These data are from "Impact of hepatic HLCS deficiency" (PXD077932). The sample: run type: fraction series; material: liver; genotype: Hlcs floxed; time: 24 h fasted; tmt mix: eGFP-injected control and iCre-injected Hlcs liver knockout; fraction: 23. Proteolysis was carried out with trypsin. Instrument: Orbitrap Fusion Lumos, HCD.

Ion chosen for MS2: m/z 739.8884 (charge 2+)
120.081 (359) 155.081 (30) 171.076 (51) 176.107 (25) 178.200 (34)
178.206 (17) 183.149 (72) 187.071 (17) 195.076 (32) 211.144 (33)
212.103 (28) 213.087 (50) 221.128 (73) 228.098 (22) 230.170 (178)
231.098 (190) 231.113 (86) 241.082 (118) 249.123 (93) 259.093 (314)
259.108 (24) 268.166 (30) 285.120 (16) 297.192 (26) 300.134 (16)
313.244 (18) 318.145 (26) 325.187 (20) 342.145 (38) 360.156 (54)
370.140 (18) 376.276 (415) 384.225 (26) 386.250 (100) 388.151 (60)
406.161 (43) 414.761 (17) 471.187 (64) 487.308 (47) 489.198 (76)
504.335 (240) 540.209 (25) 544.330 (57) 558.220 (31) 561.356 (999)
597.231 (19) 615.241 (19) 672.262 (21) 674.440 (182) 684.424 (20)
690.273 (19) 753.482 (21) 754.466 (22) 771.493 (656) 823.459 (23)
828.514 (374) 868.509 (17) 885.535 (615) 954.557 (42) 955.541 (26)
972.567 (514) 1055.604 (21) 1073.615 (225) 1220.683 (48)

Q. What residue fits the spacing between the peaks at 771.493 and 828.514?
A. The gap amounts to 57.021; the matching residue is glycine (G) at residue mass 57.021.

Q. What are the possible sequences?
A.
- EEFTSGGPLGQK[TMT6plex] - 99%

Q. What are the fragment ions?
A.
561.36: y3+
771.49: y5+
885.54: y7+
972.57: y8+
376.28: y1+
828.51: y6+
120.08: Imm-F
259.09: b2+
504.34: y2+
1073.62: y9+
231.10: a2+
674.44: y4+
230.17: whole tag
241.08: b2-H2O+
249.12: int FT
231.11: int FT-H2O
489.20: b4-H2O+
221.13: int FT-CO
183.15: int PL-CO
388.15: b3-H2O+
544.33: y3-NH3+
1220.68: y10+
487.31: y2-NH3+
406.16: b3+
954.56: y8-H2O+
211.14: int PL
268.17: int GPL
155.08: int GP
212.10: int GGP
955.54: y8-NH3+
754.47: y5-NH3+
1055.60: y9-H2O+
325.19: int GGPL
690.27: b7-H2O+
414.76: y6++
868.51: y7-NH3+

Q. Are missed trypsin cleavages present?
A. No missed cleavages.

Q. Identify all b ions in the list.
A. b2 and b3.

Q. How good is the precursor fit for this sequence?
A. Theoretical m/z 739.8881; mass error +0.5 ppm.

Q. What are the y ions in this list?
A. y1, y2, y3, y4, y5, y6, y7, y8, y9 and y10.